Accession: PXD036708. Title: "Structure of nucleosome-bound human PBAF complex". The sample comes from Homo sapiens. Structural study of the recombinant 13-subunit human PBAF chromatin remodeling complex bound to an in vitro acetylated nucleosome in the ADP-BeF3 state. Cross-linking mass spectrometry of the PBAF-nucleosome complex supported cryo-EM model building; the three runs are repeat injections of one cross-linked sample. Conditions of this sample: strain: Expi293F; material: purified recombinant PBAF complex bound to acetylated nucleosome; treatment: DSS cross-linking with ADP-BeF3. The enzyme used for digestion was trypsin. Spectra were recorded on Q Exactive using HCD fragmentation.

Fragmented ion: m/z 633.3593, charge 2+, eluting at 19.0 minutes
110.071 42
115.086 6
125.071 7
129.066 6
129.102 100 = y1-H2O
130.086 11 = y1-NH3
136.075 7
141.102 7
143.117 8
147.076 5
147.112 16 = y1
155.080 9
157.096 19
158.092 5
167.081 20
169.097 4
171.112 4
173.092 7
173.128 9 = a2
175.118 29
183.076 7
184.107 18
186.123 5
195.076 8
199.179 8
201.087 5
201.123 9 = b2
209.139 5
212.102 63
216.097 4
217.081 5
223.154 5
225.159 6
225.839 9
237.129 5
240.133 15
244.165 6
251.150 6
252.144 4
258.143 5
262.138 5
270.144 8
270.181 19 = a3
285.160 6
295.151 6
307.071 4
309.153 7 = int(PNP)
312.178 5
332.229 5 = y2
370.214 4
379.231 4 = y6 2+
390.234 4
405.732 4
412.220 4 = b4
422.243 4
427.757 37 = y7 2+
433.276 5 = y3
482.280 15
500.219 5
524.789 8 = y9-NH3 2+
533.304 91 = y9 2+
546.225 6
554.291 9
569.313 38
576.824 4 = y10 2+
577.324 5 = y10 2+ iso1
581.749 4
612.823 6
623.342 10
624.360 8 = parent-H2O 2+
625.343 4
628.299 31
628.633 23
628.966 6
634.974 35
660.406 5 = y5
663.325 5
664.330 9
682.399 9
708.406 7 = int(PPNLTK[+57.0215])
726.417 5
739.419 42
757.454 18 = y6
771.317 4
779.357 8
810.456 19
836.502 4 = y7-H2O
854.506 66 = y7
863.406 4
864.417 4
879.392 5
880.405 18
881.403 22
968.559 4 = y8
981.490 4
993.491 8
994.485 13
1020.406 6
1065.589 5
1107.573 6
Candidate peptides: {"LSPNPPNLTK[+57.0215]K": "90%"}
Theoretical neutral mass: 1264.7139 Da
Intensity explained: 35%
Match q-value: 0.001
Protein: SWI/SNF-related matrix-associated actin-dependent regulator of chromatin subfamily A member 4 (SMARCA4, P51532)
Taxon: Homo sapiens
Neutral mass: 1264.704 Da
Order taken from the database: N7-L8